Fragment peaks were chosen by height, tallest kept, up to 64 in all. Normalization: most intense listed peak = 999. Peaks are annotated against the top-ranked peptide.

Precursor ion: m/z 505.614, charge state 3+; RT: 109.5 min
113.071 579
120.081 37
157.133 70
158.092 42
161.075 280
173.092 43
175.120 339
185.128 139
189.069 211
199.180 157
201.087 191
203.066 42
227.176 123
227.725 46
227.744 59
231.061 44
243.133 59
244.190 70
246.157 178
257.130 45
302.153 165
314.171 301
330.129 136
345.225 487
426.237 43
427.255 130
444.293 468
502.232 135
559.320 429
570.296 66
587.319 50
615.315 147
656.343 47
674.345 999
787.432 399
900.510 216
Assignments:
ion	m/z
internal IA-CO	157.13
y1-NH3	158.09
a2	161.08
internal AE-CO	173.09
y1	175.12
internal IA	185.13
b2	189.07
internal LL-CO	199.18
internal AE	201.09
internal DD-CO	203.07
internal LL	227.18
internal DD	231.06
internal EL	243.13
y2	246.16
b3	302.15
internal IAE	314.17
internal DDV	330.13
y3	345.23
internal IAEL	427.26
y4	444.29
b5	502.23
y5	559.32
a6	587.32
b6	615.32
y6-H2O	656.34
y6	674.35
y7	787.43
y8	900.51
Leading candidate: GMIAELLIDDVVAR
Reliability: near certain, 99%
Not ruled out: none close
PTMs: none | Calculated mass: 1513.8174 Da | Bonds covered: 11 of 13 | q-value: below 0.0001 | Taxon: Myxococcus xanthus | Measured neutral mass: 1513.820 Da

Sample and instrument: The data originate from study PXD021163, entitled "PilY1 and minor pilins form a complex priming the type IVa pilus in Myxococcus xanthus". The sample material stems from Myxococcus xanthus DK 1622. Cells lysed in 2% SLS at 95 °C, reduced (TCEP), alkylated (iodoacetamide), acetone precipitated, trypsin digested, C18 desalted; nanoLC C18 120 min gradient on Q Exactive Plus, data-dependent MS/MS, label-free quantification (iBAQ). Sample conditions: strain: DK1622 derivative. Cleavage enzyme: trypsin.